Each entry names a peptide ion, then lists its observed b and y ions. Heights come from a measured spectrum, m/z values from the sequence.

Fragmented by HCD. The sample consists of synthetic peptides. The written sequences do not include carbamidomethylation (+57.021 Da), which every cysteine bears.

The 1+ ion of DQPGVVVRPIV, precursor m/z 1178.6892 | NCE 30
328.223	32	y3
497.235	32	b5
583.393	18	y5
596.304	38	b6
851.473	138	b8
935.604	61	y9
1061.610	38	b10
1063.662	999	y10

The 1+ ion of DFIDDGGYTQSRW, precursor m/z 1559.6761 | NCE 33
205.097	23	y1
263.103	55	b2
361.198	38	y2
448.230	30	y3
576.289	20	y4
677.337	33	y5
720.284	45	b7
840.400	19	y6
954.443	999	y8
1069.470	436	y9
1355.586	58	b12
1444.649	256	y12

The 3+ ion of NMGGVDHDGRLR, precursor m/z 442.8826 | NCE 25
175.119	12	y1
246.091	60	b2
251.166	81	y4(2+)
288.203	3	y2
303.112	7	b3
377.209	148	y6(2+)
434.723	35	y7(2+)
484.257	16	y8(2+)
501.326	23	y4
512.768	115	y9(2+)
541.279	999	y10(2+)
606.799	82	y11(2+)
826.315	7	b8

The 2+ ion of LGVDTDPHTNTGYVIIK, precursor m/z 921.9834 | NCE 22
147.113	374	y1
260.197	247	y2
373.281	138	y3
385.208	67	b4
472.349	67	y4
486.256	61	b5
601.283	948	b6
621.846	296	y11(2+)
686.312	147	b13(2+)
692.434	46	y6
729.883	279	y13(2+)
735.847	266	b14(2+)
787.396	223	y14(2+)
792.389	309	b15(2+)
835.394	89	b8
836.931	120	y15(2+)
848.931	141	b16(2+)
865.441	112	y16(2+)
907.525	110	y8
936.442	85	b9
1242.684	999	y11
1357.711	96	y12
1371.618	47	b13
1458.759	46	y13
1470.686	124	b14
1573.786	39	y14
1583.770	115	b15
1696.854	142	b16

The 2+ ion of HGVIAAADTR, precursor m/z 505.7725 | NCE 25
175.119	18	y1
195.088	279	b2
276.167	999	y2
294.156	311	b3
359.198	3	y7(2+)
391.194	12	y3
407.240	174	b4
462.231	35	y4
478.277	88	b5
533.268	86	y5
549.314	54	b6
604.305	231	y6
620.352	29	b7
717.389	382	y7
735.378	688	b8
816.457	207	y8
836.426	12	b9
873.479	369	y9

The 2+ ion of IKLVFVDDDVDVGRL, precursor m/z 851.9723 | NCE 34
132.102	19	y1
242.186	456	b2
288.203	25	y2
345.224	98	y3
355.270	379	b3
444.293	650	y4
454.339	101	b4
559.320	82	y5
601.407	38	b5
658.388	333	y6
700.476	17	b6
773.415	278	y7
795.430	118	y14(2+)
888.442	295	y8
930.529	17	b8
1003.469	442	y9
1102.537	428	y10
1249.606	999	y11
1259.652	30	b11
1348.674	633	y12
1461.758	552	y13

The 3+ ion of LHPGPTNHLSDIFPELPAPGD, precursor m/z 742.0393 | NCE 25
134.045	1	y1
191.066	4	y2
251.150	155	b2
288.119	999	y3
348.203	2	b3
359.156	23	y4
405.224	3	b4
427.717	1	b8(2+)
456.209	188	y5
484.259	3	b9(2+)
569.293	19	y6
585.289	29	b11(2+)
641.831	42	b12(2+)
715.365	125	b13(2+)
717.368	7	b7
763.891	18	b14(2+)
795.388	24	y8
828.412	211	b15(2+)
854.427	5	b8
884.954	297	b16(2+)
933.481	57	b17(2+)
942.457	4	y9
967.511	7	b9
968.999	212	b18(2+)
987.484	3	y19(2+)
1054.543	3	b10
1055.541	2	y10
1169.570	9	b11
1170.568	3	y11
1282.654	29	b12
1429.722	115	b13
1655.818	3	b15
1768.902	4	b16

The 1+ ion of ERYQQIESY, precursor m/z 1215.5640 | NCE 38
182.081	162	y1
286.151	999	b2
449.214	654	b3
577.273	797	b4
705.331	447	b5
767.357	123	y6
818.416	171	b6
930.420	152	y7
947.458	680	b7
1034.490	444	b8
1086.521	410	y8

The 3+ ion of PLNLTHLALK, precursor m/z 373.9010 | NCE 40
147.113	999	y1
211.144	431	b2
260.197	430	y2
291.192	100	y5(2+)
325.187	790	b3
331.234	443	y3
338.692	310	b6(2+)
341.716	56	y6(2+)
395.235	43	b7(2+)
398.258	22	y7(2+)
438.271	177	b4
444.318	368	y4
539.319	116	b5
581.377	196	y5
676.378	170	b6
682.425	187	y6
795.509	42	y7
909.552	43	y8

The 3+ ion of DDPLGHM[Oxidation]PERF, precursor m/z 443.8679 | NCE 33
166.086	324	y1
226.119	40	y3(2+)
231.061	315	b2
274.645	86	y4(2+)
322.187	140	y2
328.114	34	b3
348.163	78	y5(2+)
416.692	296	y6(2+)
445.203	427	y7(2+)
451.230	50	y3
501.745	531	y8(2+)
548.283	999	y4
550.271	477	y9(2+)
695.318	226	y5
832.377	27	y6
889.398	123	y7
1002.483	18	y8

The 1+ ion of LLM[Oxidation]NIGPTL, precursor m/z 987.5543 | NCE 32
227.175	125	b2
233.150	43	y2
330.202	341	y3
374.211	511	b3
387.224	253	y4
488.254	999	b4
500.308	114	y5
601.338	452	b5
614.351	60	y6
658.359	94	b6
755.412	36	b7
761.386	20	y7
856.460	25	b8
874.470	15	y8

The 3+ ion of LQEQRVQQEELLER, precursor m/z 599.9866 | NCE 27
175.119	22	y1
242.150	165	b2
265.668	2	y4(2+)
304.162	16	y2
328.180	14	b5(2+)
371.193	17	b3
377.714	6	b6(2+)
417.246	37	y3
441.743	19	b7(2+)
458.740	6	y7(2+)
499.251	3	b4
505.773	14	b8(2+)
522.770	3	y8(2+)
530.330	48	y4
570.294	16	b9(2+)
634.815	17	b10(2+)
650.354	49	y10(2+)
655.352	10	b5
659.372	65	y5
691.357	6	b11(2+)
714.384	169	y11(2+)
754.421	21	b6
778.905	999	y12(2+)
788.415	60	y6
842.934	211	y13(2+)
882.479	22	b7
916.473	50	y7
1010.538	6	b8
1044.532	14	y8
1143.600	6	y9
1268.623	2	b10

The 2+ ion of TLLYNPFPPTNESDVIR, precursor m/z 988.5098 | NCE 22
175.119	114	y1
215.139	174	b2
288.203	59	y2
328.223	356	b3
387.271	41	y3
491.286	166	b4
502.298	19	y4
515.762	3	y9(2+)
564.288	224	y10(2+)
605.329	449	b5
637.822	18	y11(2+)
686.349	265	y12(2+)
702.382	63	b6
718.373	37	y6
743.370	293	y13(2+)
824.902	146	y14(2+)
832.416	236	y7
849.451	334	b7
881.444	114	y15(2+)
933.464	9	y8
937.986	6	y16(2+)
946.503	24	b8
1030.516	81	y9
1127.569	999	y10
1144.604	8	b10
1258.647	4	b11
1274.638	68	y11
1371.690	604	y12
1387.689	8	b12
1474.721	2	b13
1485.733	127	y13
1589.748	3	b14
1648.797	25	y14
1688.817	4	b15
1761.881	3	y15
1801.901	11	b16

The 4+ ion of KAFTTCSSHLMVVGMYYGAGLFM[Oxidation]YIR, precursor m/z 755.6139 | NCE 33
175.119	466	y1
373.189	176	y5(2+)
451.266	244	y3
510.732	130	b9(2+)
549.303	63	b5
567.274	349	b10(2+)
598.302	249	y4
632.794	374	b11(2+)
682.328	534	b12(2+)
731.863	176	b13(2+)
745.370	617	y5
760.373	999	b14(2+)
825.894	502	b15(2+)
858.454	182	y6
907.425	429	b16(2+)
915.476	429	y7
986.513	117	y8
1017.468	103	b18(2+)
1043.534	260	y9
1081.497	106	b20(2+)
1206.598	122	y10